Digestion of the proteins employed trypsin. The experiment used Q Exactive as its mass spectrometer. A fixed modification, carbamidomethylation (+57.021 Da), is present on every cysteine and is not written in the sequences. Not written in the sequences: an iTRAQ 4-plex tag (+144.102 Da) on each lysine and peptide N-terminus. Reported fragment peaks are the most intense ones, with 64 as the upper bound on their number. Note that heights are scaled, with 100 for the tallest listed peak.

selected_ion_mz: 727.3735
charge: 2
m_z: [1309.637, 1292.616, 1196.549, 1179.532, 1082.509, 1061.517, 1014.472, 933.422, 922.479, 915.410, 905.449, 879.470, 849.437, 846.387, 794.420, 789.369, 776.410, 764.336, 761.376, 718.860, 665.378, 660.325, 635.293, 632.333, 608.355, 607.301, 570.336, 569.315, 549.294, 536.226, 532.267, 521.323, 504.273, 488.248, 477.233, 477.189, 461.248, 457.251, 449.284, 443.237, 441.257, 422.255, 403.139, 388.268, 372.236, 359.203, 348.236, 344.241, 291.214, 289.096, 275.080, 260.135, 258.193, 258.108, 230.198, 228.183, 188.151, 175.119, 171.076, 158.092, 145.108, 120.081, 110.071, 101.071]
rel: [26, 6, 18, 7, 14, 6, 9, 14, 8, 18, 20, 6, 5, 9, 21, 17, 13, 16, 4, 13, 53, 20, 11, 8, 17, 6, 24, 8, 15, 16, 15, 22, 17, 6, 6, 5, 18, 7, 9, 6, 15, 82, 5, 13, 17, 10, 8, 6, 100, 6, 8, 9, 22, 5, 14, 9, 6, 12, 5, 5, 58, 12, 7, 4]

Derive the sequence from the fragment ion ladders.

Precursor: m/z 727.3735; charge: 2+; neutral mass: 1452.732 Da.

Series: y; read from: C-terminus; start: water plus a proton (19.018):
y1 291.214: +272.196 = K(+144.10)
y2 422.255: +131.041 = M
y3 521.323: +99.068 = V
y4 608.355: +87.032 = S
y5 665.378: +57.023 = G
y6 794.420: +129.042 = E
y7 922.479: +128.059 = Q
y8 1082.509: +160.030 = C(+57.02)
y9 1196.549: +114.040 = N
Step from the last y ion to MH+: 257.19 = L/I with the terminal +144.10

We read the b series from the N-terminus, starting from a proton (1.007):
b1 258.193: +257.186 = L/I with the terminal +144.10
b2 372.236: +114.043 = N
b3 532.267: +160.031 = C(+57.02)
b4 660.325: +128.058 = Q
b5 789.369: +129.044 = E
b6 846.387: +57.018 = G
b7 933.422: +87.035 = S
Remaining mass between the last b ion and MH+ - H2O: 502.31 = an unread stretch

Assigned peptide LNCQEGSVMK, theoretical mass 1452.731 Da. The ladders do not distinguish L from I.

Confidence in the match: secure
Labelled peaks: 101.071 = immonium Q; 145.108 = intact tag; 230.198 = a1; 258.108 = internal-QE; 258.193 = b1; 275.080 = internal-NC; 289.096 = internal-CQ; 291.214 = y1; 344.241 = a2; 372.236 = b2; 403.139 = internal-NCQ; 422.255 = y2; 504.273 = a3; 521.323 = y3; 532.267 = b3; 608.355 = y4; 632.333 = a4; 660.325 = b4; 665.378 = y5; 718.860 = p-NH3²⁺; 761.376 = a5; 776.410 = y6-H2O; 789.369 = b5; 794.420 = y6; 846.387 = b6; 905.449 = y7-NH3; 915.410 = b7-H2O; 922.479 = y7; 933.422 = b7; 1014.472 = b8-H2O; 1082.509 = y8; 1179.532 = y9-NH3; 1196.549 = y9